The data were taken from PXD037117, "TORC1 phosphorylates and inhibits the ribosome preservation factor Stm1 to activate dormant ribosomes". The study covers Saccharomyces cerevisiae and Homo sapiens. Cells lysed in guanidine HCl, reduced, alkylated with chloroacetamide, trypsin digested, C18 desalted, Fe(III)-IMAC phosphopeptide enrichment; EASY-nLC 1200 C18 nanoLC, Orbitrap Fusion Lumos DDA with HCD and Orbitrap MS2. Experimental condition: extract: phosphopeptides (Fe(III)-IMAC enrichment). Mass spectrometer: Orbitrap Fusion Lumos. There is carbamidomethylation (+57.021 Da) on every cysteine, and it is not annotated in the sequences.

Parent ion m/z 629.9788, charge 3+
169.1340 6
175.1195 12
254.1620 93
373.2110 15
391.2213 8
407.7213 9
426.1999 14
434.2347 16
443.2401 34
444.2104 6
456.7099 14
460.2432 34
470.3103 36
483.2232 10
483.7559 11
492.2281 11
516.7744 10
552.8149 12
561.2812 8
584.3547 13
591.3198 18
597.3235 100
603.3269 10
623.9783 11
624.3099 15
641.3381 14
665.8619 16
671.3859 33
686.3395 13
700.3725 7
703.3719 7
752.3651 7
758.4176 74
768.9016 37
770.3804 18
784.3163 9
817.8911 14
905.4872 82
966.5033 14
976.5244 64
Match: RPHS(+79.97)PEKAFSSNPVVR (confidence 0.99)
PTMs: phosphorylation on S4 | Chemical formula: C79H127N26O26P | Calculated mass: 1886.9152 Da | Mass error: -0.4 ppm | Intensity explained: 86% | Backbone bonds with an ion: 11 of 15 | Observed mass: 1886.915 Da
Fragment matches:
mz,ion
175.1195,y1
254.1620,b2
373.2110,b3-H2O
391.2213,b3
407.7213,b7-H3PO4^2
434.2347,int. KAFS
443.2401,b8-H3PO4^2
456.7099,b7^2
460.2432,b4-H3PO4
470.3103,y4
483.2232,b8-H2O^2
492.2281,b8^2
516.7744,b9-H3PO4^2
552.8149,y10^2
584.3547,y5
597.3235,p-H3PO4^3
623.9783,p-H2O^3
624.3099,p-NH3^3
665.8619,y12^2
671.3859,y6
686.3395,b6-H3PO4
700.3725,y13-H3PO4^2
758.4176,y7
768.9016,y14-H3PO4^2
784.3163,b6
817.8911,y14^2
905.4872,y8
976.5244,y9